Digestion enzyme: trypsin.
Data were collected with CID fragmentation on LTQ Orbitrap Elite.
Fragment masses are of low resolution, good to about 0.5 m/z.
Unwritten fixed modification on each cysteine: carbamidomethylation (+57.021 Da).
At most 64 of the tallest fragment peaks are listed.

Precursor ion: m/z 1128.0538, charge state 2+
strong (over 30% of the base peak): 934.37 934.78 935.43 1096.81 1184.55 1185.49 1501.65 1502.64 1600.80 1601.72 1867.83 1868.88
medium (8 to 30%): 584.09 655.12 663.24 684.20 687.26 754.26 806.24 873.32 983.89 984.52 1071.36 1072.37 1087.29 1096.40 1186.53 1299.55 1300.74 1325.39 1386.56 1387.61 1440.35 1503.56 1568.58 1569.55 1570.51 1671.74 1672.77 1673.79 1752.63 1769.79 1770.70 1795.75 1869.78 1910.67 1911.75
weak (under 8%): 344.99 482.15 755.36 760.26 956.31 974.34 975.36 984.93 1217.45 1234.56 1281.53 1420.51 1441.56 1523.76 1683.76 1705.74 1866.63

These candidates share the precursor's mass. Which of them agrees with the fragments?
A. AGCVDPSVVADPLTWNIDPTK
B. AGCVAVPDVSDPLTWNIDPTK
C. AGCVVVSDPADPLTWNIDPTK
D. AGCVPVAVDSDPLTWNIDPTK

D, sequence AGCVPVAVDSDPLTWNIDPTK.

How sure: firm, 99%
Assigned peaks:
- 344.99: y3
- 584.09: b6
- 655.12: b7
- 687.26: y6
- 754.26: b8
- 755.36: b8 isotope
- 873.32: y7
- 934.37: y17²⁺
- 956.31: b10
- 974.34: y8
- 983.89: y18²⁺
- 1071.36: b11
- 1072.37: b11 isotope
- 1184.55: y10
- 1185.49: y10 isotope
- 1299.55: y11
- 1300.74: y11 isotope
- 1386.56: y12
- 1387.61: y12 isotope
- 1501.65: y13
- 1502.64: y13 isotope
- 1568.58: b15
- 1600.80: y14
- 1601.72: y14 isotope
- 1671.74: y15
- 1672.77: y15 isotope
- 1795.75: b17
- 1867.83: y17
- 1868.88: y17 isotope
- 1910.67: b18
- 1911.75: b18 isotope